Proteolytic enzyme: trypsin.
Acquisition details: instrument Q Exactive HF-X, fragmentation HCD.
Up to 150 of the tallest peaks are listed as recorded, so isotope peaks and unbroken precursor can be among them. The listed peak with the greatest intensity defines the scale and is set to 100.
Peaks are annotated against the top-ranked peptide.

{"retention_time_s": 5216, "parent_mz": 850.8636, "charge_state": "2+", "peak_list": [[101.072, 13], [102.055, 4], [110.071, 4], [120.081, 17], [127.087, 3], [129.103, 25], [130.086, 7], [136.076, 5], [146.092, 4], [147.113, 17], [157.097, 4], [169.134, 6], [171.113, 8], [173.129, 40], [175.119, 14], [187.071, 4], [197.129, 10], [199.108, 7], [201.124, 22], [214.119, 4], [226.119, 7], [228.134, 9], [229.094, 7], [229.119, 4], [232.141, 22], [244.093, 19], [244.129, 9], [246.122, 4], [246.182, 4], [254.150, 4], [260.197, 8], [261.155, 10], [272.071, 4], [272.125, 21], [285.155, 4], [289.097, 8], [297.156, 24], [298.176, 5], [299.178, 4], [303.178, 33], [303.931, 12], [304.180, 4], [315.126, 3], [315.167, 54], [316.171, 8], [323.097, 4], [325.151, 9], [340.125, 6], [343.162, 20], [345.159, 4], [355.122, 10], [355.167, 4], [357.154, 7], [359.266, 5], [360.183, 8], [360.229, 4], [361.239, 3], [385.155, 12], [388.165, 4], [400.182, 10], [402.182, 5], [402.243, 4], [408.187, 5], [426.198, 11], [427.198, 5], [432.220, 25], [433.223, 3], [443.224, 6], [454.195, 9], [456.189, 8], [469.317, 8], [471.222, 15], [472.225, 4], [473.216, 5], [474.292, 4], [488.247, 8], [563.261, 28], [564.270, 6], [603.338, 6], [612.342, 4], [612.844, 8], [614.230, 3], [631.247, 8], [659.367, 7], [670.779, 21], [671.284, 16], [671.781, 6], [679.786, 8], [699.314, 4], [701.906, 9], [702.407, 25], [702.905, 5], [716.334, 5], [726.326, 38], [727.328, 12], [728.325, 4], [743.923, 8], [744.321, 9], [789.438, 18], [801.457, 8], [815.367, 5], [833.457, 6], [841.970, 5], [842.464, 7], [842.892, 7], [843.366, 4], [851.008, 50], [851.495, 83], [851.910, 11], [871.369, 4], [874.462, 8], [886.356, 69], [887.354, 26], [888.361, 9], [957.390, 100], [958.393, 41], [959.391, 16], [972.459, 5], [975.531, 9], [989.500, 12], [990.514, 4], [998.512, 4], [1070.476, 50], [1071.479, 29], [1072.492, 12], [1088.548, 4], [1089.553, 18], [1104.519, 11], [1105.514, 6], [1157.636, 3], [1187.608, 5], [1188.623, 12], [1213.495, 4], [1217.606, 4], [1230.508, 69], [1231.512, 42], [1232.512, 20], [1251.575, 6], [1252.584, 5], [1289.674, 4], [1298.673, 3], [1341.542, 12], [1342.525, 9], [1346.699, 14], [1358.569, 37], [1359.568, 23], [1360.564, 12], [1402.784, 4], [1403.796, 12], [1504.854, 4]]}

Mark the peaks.
Imm-Q	101.072
Imm-E	102.055
GV-CO internal	129.103
Imm-Y	136.076
GV internal	157.097
y1	175.119
b2	187.071
VQ internal	228.134
y2	232.141
b3	244.093
N(deam)GV internal	272.125
GVQ internal	285.155
QC(cam) internal	289.097
y3	303.178
y3 M+1	304.180
a4	315.167
a4 M+1	316.171
b4-H2O	325.151
b4	343.162
C(cam)LA internal	345.159
VQC(cam) internal	388.165
N(deam)GVQ internal	400.182
QC(cam)L internal	402.182
y4	432.220
y4 M+1	433.223
a5	443.224
b5-NH3	454.195
b5	471.222
b5 M+1	472.225
QC(cam)LA internal	473.216
y5	563.261
b6-NH3	614.230
b6	631.247
y11-H2O++	670.779
y11-H2O++ M+1	671.284
y11-H2O++ M+2	671.781
y11++	679.786
y6	726.326
y6 M+1	727.328
y6 M+2	728.325
b8	815.367
y7	886.356
y7 M+1	887.354
y7 M+2	888.361
y8	957.390
y8 M+1	958.393
y8 M+2	959.391
y9	1070.476
y9 M+1	1071.479
y10	1230.508
y10 M+1	1231.512
y10 M+2	1232.512
y11-NH3	1341.542
y11	1358.569
y11 M+1	1359.568
y11 M+2	1360.564

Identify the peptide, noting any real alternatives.
AN(deam)GVQC(cam)LAC(cam)YMEAGR
Confidence in the match: 98%

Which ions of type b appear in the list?
b2, b3, b4, b5, b6 and b8.

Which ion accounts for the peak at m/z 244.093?
Identity of m/z 244.093: b3 - the first 3 residues (ANG), charge 1+.